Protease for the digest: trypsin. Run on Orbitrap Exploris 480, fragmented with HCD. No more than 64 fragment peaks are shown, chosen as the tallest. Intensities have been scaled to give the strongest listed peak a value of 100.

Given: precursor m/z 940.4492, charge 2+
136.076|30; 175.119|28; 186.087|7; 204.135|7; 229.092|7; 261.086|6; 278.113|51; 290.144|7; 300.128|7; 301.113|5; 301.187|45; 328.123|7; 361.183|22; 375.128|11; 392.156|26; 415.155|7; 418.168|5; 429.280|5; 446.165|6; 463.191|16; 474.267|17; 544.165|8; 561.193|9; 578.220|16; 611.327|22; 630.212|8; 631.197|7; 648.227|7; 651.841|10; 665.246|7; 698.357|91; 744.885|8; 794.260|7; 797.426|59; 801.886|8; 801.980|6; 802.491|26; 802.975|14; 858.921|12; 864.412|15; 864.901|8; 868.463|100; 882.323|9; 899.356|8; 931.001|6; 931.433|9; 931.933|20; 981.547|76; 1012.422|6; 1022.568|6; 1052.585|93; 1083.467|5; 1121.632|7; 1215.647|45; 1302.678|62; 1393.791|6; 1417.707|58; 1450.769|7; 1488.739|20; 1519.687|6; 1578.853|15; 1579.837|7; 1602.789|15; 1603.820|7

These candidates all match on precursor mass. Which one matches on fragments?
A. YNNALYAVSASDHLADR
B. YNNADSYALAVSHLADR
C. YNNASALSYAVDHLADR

Choice B, YNNADSYALAVSHLADR. Matches among the b and y ions: 14 for A, 24 for B and 14 for C.

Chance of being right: 0.99
Fragment matches: {"y8": 868.463, "y10": 1052.585, "y6": 698.357, "y9": 981.547, "y12": 1302.678, "y7": 797.426, "y13": 1417.707, "b2": 278.113, "y11": 1215.647, "immonium Y": 136.076, "y1": 175.119, "b3": 392.156, "y5": 611.327, "y3": 361.183, "y14": 1488.739, "p-NH3²⁺": 931.933, "y4": 474.267, "b5": 578.220, "b4": 463.191, "y15": 1602.789, "y16²⁺": 858.921, "b3-NH3": 375.128, "y12²⁺": 651.841, "b5-NH3": 561.193, "b8-NH3": 882.323, "b8": 899.356, "int. NA": 186.087, "b6-NH3": 648.227, "int. NNAD": 415.155, "int. NN": 229.092, "b6": 665.246, "y2": 290.144, "int. NNA": 300.128, "b2-NH3": 261.086, "b4-NH3": 446.165, "b10": 1083.467, "int. NAD": 301.113}